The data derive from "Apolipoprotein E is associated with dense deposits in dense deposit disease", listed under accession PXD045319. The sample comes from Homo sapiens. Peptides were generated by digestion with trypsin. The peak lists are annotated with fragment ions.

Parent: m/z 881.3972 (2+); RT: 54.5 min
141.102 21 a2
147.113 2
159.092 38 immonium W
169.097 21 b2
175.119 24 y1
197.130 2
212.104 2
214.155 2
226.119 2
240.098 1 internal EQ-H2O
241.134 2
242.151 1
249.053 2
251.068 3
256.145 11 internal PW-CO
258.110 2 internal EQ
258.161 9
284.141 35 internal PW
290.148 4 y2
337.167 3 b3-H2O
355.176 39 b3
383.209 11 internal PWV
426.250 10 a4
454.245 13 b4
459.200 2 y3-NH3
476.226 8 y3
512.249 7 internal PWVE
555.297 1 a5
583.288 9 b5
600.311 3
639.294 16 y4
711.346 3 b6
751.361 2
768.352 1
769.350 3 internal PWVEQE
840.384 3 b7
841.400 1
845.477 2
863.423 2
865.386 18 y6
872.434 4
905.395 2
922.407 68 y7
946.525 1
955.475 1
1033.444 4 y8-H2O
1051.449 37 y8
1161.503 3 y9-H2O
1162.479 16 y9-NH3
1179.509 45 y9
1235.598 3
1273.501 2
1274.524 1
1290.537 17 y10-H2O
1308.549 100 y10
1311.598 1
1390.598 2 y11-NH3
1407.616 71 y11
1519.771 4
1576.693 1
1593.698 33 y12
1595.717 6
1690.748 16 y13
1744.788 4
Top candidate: APWVEQEGPEYWDR (99%)
Modifications: none
Calculated monoisotopic mass: 1760.7794 Da
Precursor mass error: +0.2 ppm
Intensity explained: 91%
Backbone bonds with an ion: 12 of 13
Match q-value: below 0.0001
Protein's organism: Homo sapiens
Stretches of unproven order: P9-E10